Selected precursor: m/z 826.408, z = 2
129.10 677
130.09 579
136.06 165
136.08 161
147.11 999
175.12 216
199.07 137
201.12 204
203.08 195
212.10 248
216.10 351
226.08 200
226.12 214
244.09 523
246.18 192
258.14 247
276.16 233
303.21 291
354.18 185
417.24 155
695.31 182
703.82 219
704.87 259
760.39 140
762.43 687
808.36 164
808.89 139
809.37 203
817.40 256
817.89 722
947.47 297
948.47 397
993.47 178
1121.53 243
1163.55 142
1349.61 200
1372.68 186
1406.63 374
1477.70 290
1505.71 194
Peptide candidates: {"NETYDRLTQNNGVK": "98%"}
Mods: none
Bonds covered: 8 of 13
From protein: K Homology domain-containing protein (vgln-1, Q17832)
Residues: 227-240
Measured neutral mass: 1650.801 Da
Residues whose order the peaks leave open: N1-E2, T3-L7
Fragment ions:
y1+	147.11
parent-NH3++	817.89
y1-H2O+	129.10
y1-NH3+	130.09
b2+	244.09
b12+	1406.63
a2+	216.10
y3+	303.21
a13+	1477.70
y12++	704.87
parent-H2O++	817.40
b9+	1121.53
b12++	703.82
b2-H2O+	226.08
b11+	1349.61
b13+	1505.71
y2+	246.18
b12-NH3++	695.31
b8+	993.47
imm Y	136.08
y4+	417.24
y7+	760.39

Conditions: The study covers Caenorhabditis elegans and Homo sapiens. Digestion protease: trypsin. The measurements used Q Exactive HF as the mass spectrometer and HCD for fragmentation.